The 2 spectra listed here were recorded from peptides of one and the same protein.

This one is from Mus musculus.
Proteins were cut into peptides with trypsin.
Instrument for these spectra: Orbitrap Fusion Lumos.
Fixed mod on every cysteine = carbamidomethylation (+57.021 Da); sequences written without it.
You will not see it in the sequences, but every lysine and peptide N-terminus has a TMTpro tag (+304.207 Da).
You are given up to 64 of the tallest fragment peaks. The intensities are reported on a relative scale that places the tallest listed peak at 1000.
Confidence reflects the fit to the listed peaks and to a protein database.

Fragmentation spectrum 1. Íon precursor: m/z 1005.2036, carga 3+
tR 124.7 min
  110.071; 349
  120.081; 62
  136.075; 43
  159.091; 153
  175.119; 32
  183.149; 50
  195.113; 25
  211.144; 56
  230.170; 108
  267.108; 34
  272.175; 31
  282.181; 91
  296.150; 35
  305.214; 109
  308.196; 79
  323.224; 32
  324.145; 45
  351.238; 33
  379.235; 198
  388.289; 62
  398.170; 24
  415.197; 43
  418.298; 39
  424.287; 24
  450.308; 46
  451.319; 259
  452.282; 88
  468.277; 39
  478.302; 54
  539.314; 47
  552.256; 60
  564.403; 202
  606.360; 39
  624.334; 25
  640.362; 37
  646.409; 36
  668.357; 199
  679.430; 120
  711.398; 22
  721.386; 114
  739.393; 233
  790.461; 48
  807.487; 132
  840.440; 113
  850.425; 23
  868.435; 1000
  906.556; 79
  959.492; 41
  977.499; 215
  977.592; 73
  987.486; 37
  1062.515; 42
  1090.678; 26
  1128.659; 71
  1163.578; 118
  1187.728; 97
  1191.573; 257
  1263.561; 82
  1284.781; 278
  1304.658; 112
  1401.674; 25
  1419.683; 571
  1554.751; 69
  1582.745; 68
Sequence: FSEAEHWLDYFPPLAVQDLK
Confidence: 99%
Alternative assignments: none found
Labelled peaks:
  110.071; 349 <imm. H>
  120.081; 62 <imm. F>
  136.075; 43 <imm. Y>
  159.091; 153 <imm. W>
  175.119; 32 <?>
  183.149; 50 <int(PL-CO)>
  195.113; 25 <int(PP)>
  211.144; 56 <int(PL)>
  230.170; 108 <?>
  267.108; 34 <int(EH)>
  272.175; 31 <?>
  282.181; 91 <int(PLA)>
  296.150; 35 <int(HW-CO)>
  305.214; 109 <tag ion>
  308.196; 79 <int(PPL)>
  323.224; 32 <?>
  324.145; 45 <int(HW)>
  351.238; 33 <?>
  379.235; 198 <int(PPLA)>
  388.289; 62 <?>
  398.170; 24 <?>
  415.197; 43 <int(WLD)>
  418.298; 39 <?>
  424.287; 24 <a1+>
  450.308; 46 <?>
  451.319; 259 <y1+>
  452.282; 88 <b1+>
  468.277; 39 <?>
  478.302; 54 <int(PPLAV)>
  539.314; 47 <b2+>
  552.256; 60 <int(HWLD)>
  564.403; 202 <y2+>
  606.360; 39 <int(PPLAVQ)>
  624.334; 25 <int(PLAVQD)>
  640.362; 37 <a3+>
  646.409; 36 <?>
  668.357; 199 <b3+>
  679.430; 120 <y3+>
  711.398; 22 <a4+>
  721.386; 114 <b4-H2O+>
  739.393; 233 <b4+>
  790.461; 48 <y4-NH3+>
  807.487; 132 <y4+>
  840.440; 113 <a5+>
  850.425; 23 <b5-H2O+>
  868.435; 1000 <b5+>
  906.556; 79 <y5+>
  959.492; 41 <?>
  977.499; 215 <?>
  977.592; 73 <y6+>
  987.486; 37 <b6-H2O+>
  1062.515; 42 <?>
  1090.678; 26 <y7+>
  1128.659; 71 <?>
  1163.578; 118 <a7+>
  1187.728; 97 <y8+>
  1191.573; 257 <b7+>
  1263.561; 82 <?>
  1284.781; 278 <y9+>
  1304.658; 112 <b8+>
  1401.674; 25 <b9-H2O+>
  1419.683; 571 <b9+>
  1554.751; 69 <a10+>
  1582.745; 68 <b10+>

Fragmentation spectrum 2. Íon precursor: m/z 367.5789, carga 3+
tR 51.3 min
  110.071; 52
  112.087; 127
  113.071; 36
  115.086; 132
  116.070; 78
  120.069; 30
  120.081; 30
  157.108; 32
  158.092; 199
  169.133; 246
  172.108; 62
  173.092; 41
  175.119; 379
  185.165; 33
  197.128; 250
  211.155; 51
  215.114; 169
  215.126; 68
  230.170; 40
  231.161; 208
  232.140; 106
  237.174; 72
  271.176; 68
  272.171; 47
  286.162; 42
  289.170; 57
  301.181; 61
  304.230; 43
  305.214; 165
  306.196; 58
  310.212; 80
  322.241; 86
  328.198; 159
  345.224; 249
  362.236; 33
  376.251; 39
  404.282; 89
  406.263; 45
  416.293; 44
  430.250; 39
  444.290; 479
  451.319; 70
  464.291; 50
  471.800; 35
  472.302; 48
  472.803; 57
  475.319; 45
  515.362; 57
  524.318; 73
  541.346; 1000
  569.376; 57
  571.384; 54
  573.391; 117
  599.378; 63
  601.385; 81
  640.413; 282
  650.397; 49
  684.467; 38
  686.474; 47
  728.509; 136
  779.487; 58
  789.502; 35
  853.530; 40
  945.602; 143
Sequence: RVPVLGR
Confidence: 99%
Alternative assignments: none found
Labelled peaks:
  110.071; 52 <?>
  112.087; 127 <imm. R-NH3>
  113.071; 36 <?>
  115.086; 132 <?>
  116.070; 78 <?>
  120.069; 30 <?>
  120.081; 30 <?>
  157.108; 32 <y1-H2O+>
  158.092; 199 <y1-NH3+>
  169.133; 246 <int(VP-CO)>
  172.108; 62 <?>
  173.092; 41 <?>
  175.119; 379 <y1+>
  185.165; 33 <?>
  197.128; 250 <int(VP)>
  211.155; 51 <?>
  215.114; 169 <y2-NH3+>
  215.126; 68 <?>
  230.170; 40 <?>
  231.161; 208 <b1++>
  232.140; 106 <y2+>
  237.174; 72 <?>
  271.176; 68 <y5++>
  272.171; 47 <?>
  286.162; 42 <?>
  289.170; 57 <?>
  301.181; 61 <?>
  304.230; 43 <?>
  305.214; 165 <tag ion>
  306.196; 58 <?>
  310.212; 80 <int(PVL)>
  322.241; 86 <?>
  328.198; 159 <y3-NH3+>
  345.224; 249 <y3+>
  362.236; 33 <?>
  376.251; 39 <?>
  404.282; 89 <?>
  406.263; 45 <?>
  416.293; 44 <?>
  430.250; 39 <?>
  444.290; 479 <y4+>
  451.319; 70 <?>
  464.291; 50 <?>
  471.800; 35 <?>
  472.302; 48 <?>
  472.803; 57 <?>
  475.319; 45 <?>
  515.362; 57 <?>
  524.318; 73 <y5-NH3+>
  541.346; 1000 <y5+>
  569.376; 57 <?>
  571.384; 54 <?>
  573.391; 117 <?>
  599.378; 63 <?>
  601.385; 81 <?>
  640.413; 282 <y6+>
  650.397; 49 <?>
  684.467; 38 <?>
  686.474; 47 <?>
  728.509; 136 <?>
  779.487; 58 <?>
  789.502; 35 <?>
  853.530; 40 <?>
  945.602; 143 <?>

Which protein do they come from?
Leucine--tRNA ligase, cytoplasmic (Lars1, Q8BMJ2).

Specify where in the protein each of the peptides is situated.
FSEAEHWLDYFPPLAVQDLK (176-195), RVPVLGR (1129-1135).

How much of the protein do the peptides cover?
That is 27 of 1178 residues, so 2%.